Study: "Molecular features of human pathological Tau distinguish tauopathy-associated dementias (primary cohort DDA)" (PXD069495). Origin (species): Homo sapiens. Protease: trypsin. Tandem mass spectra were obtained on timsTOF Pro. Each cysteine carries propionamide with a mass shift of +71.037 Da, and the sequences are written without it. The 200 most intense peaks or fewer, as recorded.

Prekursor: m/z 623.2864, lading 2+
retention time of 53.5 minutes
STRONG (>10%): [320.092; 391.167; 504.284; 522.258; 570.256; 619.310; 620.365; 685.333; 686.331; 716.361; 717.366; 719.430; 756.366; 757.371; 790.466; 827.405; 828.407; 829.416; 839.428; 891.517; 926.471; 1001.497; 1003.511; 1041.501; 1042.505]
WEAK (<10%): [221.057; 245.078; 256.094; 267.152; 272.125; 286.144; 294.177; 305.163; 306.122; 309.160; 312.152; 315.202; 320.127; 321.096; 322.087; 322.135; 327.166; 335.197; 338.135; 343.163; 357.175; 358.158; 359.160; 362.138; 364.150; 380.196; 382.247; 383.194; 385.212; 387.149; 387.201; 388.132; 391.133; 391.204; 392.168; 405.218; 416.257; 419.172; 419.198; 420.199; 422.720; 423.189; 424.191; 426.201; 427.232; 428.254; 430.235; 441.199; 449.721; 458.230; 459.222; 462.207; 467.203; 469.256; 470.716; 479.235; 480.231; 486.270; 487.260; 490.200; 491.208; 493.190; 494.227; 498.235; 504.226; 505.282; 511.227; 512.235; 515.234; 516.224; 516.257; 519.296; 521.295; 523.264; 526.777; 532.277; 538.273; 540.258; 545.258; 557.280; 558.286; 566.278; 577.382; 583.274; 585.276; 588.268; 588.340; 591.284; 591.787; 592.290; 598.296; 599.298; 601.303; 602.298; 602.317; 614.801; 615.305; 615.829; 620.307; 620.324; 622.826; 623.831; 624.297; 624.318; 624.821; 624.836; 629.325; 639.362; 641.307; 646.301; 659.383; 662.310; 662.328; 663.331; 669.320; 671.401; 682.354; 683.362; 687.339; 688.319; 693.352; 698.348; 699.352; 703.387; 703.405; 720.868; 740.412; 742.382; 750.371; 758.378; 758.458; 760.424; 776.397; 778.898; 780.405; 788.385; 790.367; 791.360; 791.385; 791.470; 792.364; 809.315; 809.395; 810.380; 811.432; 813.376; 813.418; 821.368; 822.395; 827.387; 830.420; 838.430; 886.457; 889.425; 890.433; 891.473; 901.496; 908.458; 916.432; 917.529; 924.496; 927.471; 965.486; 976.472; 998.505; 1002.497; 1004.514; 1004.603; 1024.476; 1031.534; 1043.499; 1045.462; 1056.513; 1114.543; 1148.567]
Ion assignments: [(469.26, "y3"), (598.30, "y4"), (685.33, "y5"), (343.16, "y5²⁺"), (756.37, "y6"), (827.41, "y7"), (926.47, "y8"), (1041.50, "y9"), (320.09, "b3"), (490.20, "b5"), (305.16, "y2-NH3"), (809.40, "y7-H2O"), (810.38, "y7-NH3"), (908.46, "y8-H2O"), (1024.48, "y9-NH3"), (256.09, "b3-CH4SO"), (426.20, "b5-CH4SO"), (591.28, "precursor-CH4SO²⁺"), (357.18, "internal DVAA"), (362.14, "internal M[Oxidation]DV"), (364.15, "internal SEF"), (321.10, "b3 isotope"), (591.79, "precursor-CH4SO²⁺ isotope"), (592.29, "precursor-CH4SO²⁺ 2nd isotope"), (599.30, "y4 isotope"), (686.33, "y5 isotope"), (687.34, "y5 2nd isotope"), (757.37, "y6 isotope"), (758.38, "y6 2nd isotope"), (828.41, "y7 isotope"), (829.42, "y7 2nd isotope"), (830.42, "y7 3rd isotope"), (927.47, "y8 isotope"), (1042.51, "y9 isotope")]
Candidate: GM[Oxidation]DVAASEFFR, probability 99%
Modified residues: oxidation on M2; Theoretical neutral mass: 1244.5496 Da; Matched intensity: 42%; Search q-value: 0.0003; From protein: Alpha-enolase (ENO1, P06733); Protein positions: 243-253; Species: Homo sapiens; Measured neutral mass: 1244.558 Da; Order not fixed by the main ion series: G1-M2, F9-R11